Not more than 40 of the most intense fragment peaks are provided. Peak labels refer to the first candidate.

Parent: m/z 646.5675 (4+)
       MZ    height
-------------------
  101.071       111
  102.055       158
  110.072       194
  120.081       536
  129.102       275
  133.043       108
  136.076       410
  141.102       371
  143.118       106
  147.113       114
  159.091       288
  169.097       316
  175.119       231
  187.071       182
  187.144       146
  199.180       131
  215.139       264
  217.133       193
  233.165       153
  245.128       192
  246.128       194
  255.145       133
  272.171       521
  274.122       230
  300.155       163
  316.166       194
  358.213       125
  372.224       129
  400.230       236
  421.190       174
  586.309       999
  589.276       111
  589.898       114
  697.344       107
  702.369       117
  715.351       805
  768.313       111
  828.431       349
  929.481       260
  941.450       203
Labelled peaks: 175.12 is y1 +R, 272.17 is y2 +P, 400.23 is y3 +Q, 586.31 is y4 +W, 715.35 is y5 +E, 828.43 is y6 +L, 929.48 is y7 +T, 941.45 is y16(2+), 169.10 is b2 +AP, 316.17 is b3 +F, 589.28 is b5 +LC(+57.02), 702.37 is b6 +L, 255.15 is y2-17, 697.34 is y5-18, 141.10 is a2, 187.14 is internal TL-28, 215.14 is internal TL, 217.13 is internal PF-28, 245.13 is internal PF, 246.13 is internal LC(+57.02)-28, 274.12 is internal LC(+57.02), 358.21 is internal PFL, 421.19 is internal FLC(+57.02), 101.07 is immonium Q, 102.06 is immonium E, 110.07 is immonium H, 120.08 is immonium F, 133.04 is immonium C(cam), 159.09 is immonium W
Sequence: APFLC(+57.02)LPEAHKDM(+15.99)GATLEWQPR, probability 0.99
Explained intensity: 81%
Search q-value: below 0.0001
Precursor neutral mass: 2582.241 Da
Residues the ladder does not order: A1-P2, L4-C5, P7-A15

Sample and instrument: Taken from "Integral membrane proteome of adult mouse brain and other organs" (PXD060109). This one is from Mus musculus. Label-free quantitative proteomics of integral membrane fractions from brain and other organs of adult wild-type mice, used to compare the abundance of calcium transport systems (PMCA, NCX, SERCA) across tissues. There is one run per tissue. Recorded for this sample: genotype: wild type; material: lung; extract: integral membrane fraction (carbonate-extracted); time: adult. Protease used: trypsin.